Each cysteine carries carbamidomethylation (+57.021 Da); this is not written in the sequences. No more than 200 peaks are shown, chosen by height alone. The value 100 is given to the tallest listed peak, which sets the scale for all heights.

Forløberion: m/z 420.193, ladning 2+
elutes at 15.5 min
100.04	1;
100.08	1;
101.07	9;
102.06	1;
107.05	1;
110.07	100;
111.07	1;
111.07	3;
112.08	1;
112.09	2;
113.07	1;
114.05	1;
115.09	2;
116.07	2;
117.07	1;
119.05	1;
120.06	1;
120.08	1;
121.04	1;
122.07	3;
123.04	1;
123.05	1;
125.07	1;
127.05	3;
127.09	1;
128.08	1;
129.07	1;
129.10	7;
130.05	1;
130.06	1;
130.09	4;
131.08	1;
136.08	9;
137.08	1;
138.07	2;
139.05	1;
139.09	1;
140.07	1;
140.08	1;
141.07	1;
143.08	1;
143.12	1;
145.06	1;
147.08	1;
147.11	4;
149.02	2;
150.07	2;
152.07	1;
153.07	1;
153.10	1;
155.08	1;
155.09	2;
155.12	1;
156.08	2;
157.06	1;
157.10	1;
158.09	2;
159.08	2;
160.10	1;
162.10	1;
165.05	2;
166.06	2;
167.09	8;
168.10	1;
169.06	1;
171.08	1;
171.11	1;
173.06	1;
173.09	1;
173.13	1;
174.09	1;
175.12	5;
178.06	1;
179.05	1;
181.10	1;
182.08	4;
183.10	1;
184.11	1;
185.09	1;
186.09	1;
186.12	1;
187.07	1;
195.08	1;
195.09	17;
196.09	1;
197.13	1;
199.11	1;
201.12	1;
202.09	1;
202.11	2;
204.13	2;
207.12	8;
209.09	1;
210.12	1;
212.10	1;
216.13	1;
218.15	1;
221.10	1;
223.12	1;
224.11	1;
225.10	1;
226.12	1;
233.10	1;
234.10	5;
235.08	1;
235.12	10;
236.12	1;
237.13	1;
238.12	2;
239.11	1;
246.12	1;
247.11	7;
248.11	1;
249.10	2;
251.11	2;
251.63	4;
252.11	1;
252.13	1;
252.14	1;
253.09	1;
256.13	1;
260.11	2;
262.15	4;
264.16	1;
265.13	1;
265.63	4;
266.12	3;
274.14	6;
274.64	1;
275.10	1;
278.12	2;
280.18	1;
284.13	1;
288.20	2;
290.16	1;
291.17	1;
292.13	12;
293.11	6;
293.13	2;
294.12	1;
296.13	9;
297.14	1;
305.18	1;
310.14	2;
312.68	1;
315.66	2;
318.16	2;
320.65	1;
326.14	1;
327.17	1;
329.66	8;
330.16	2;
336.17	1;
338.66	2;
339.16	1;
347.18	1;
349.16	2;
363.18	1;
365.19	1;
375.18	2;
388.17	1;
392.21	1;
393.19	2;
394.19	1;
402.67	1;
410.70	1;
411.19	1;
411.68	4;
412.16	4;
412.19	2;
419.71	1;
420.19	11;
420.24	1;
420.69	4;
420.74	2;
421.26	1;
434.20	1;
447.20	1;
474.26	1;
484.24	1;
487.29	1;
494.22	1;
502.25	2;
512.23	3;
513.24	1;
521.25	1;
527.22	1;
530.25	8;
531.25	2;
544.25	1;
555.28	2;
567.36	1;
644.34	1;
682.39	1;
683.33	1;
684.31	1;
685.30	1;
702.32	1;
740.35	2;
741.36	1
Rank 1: HGTPHQY
How sure: 0.99
Could also be: none close
PTMs: none
Chemical formula: C37H50N12O11
Theoretical neutral mass: 838.3722 Da
Share of listed intensity explained: 60%
Backbone bonds with an ion: 6 of 6
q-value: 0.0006
Termini: one end was not made by the enzyme
Order not fixed by the main ion series: none
Peak assignments:
182.08 y1
310.14 y2
447.20 y3
544.25 y4
702.32 y6
195.09 b2
296.13 b3
393.19 b4
530.25 b5
265.63 b5++
329.66 b6++
292.13 y2-H2O
293.11 y2-NH3
527.22 y4-NH3
684.31 y6-H2O
278.12 b3-H2O
375.18 b4-H2O
512.23 b5-H2O
320.65 b6-H2O++
167.09 a2
365.19 a4
502.25 a5
411.19 precursor-H2O++
411.68 precursor-NH3++
420.19 precursor++
131.08 int GT-CO
141.07 int GT-H2O
159.08 int GT
171.11 int TP-CO
181.10 int TP-H2O
199.11 int TP
207.12 int PH-CO
235.12 int PH
238.12 int GTP-H2O
256.13 int GTP
266.12 int HQ
318.16 int TPH-H2O
336.17 int TPH
363.18 int PHQ
101.07 imm Q
110.07 imm H
136.08 imm Y
111.07 imm H isotope
137.08 imm Y isotope
168.10 a2 isotope
196.09 b2 isotope
236.12 int PH isotope
293.13 y2-H2O isotope
294.12 y2-NH3 isotope
297.14 b3 isotope
330.16 b6++ isotope
394.19 b4 isotope
420.69 precursor++ isotope
513.24 b5-H2O isotope
531.25 b5 isotope

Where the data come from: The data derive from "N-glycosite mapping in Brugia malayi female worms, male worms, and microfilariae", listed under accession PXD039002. This one is from Brugia malayi. Cleavage enzyme: trypsin. For these measurements the instrument was Q Exactive and fragmentation was done by HCD.